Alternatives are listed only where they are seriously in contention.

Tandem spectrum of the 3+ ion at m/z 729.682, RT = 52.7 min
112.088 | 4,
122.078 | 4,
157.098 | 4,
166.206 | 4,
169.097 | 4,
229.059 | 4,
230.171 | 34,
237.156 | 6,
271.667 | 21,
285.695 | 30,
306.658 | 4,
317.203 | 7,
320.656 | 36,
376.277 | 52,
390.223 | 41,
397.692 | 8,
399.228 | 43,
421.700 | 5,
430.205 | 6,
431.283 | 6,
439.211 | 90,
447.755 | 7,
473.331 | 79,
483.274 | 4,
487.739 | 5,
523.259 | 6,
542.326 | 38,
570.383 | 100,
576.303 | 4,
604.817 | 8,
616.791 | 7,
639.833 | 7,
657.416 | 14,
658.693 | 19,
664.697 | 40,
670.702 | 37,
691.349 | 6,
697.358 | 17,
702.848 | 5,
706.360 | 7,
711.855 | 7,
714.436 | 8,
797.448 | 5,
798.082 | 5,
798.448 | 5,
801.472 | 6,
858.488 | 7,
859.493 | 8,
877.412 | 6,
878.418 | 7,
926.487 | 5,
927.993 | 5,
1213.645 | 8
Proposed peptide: [TMT6plex]-SRS[Phospho]PGT[Phospho]PAGEGSGSPPK[TMT6plex]
Confidence: leaning
Could also be: [TMT6plex]-SRS[Phospho]PGTPAGEGS[Phospho]GSPPK[TMT6plex], doubtful
Taxon: Mus musculus
Precursor neutral mass: 2186.024 Da
Fragment annotation, assuming the first: y1 (376.28) | y2 (473.33) | y3 (570.38) | y3++ (285.70) | y4 (657.42) | y5 (714.44) | y6 (801.47) | y7 (858.49) | b1 (317.20) | b2++ (237.16) | b3++ (320.66) | b5++ (397.69) | b3-H3PO4 (542.33) | b3-H3PO4++ (271.67) | b6-H3PO4 (877.41) | b6-H3PO4++ (439.21) | b7-H3PO4++ (487.74) | b8-H3PO4++ (523.26) | int PA (169.10) | imm(R-NH3) (112.09) | tag ion (230.17)

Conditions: Organism: Mus musculus. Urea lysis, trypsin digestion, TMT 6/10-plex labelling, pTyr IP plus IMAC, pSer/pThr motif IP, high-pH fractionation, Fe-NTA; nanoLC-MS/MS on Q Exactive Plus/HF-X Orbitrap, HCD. enzyme=trypsin. How were the ions fragmented? By HCD.